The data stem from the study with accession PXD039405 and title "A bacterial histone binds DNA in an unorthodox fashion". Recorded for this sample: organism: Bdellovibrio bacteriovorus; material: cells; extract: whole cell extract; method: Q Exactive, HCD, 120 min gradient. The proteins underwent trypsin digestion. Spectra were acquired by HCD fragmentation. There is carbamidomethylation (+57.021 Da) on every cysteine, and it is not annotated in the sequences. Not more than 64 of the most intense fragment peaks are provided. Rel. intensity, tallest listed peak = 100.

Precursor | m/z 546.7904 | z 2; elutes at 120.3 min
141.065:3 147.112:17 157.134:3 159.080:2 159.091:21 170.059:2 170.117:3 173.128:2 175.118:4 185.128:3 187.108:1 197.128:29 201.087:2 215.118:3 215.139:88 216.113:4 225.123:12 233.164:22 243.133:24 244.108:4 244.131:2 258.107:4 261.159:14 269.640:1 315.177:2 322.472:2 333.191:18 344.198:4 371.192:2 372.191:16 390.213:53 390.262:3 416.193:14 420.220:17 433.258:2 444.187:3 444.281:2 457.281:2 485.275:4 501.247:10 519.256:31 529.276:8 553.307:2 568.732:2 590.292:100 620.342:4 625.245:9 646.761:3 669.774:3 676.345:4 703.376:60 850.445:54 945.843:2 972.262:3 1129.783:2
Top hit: ELFLAEGWK
Match confidence: 0.99
Formula: C53H77N11O14; Calculated monoisotopic mass: 1091.5651 Da; Precursor error: +1.0 ppm; Bond coverage: 6 of 8; Protein match: Cis/trans isomerase (cti, Q6MMH8); Organism: Bdellovibrio bacteriovorus; Stretches of unproven order: E1-L2, F3-L4
Assignments: 147.112 (y1), 157.134 (LA-CO internal), 159.091 (Imm-W), 185.128 (LA internal), 201.087 (AE internal), 215.139 (a2), 216.113 (GW-CO internal), 225.123 (b2-H2O), 233.164 (LF-CO internal), 243.133 (b2), 244.108 (GW internal), 258.107 (AEG internal), 261.159 (LF internal), 333.191 (y2), 371.192 (LAEG internal), 372.191 (b3-H2O), 390.213 (y3), 444.187 (AEGW internal), 485.275 (b4-H2O), 501.247 (y4-H2O), 519.256 (y4), 590.292 (y5), 850.445 (y7)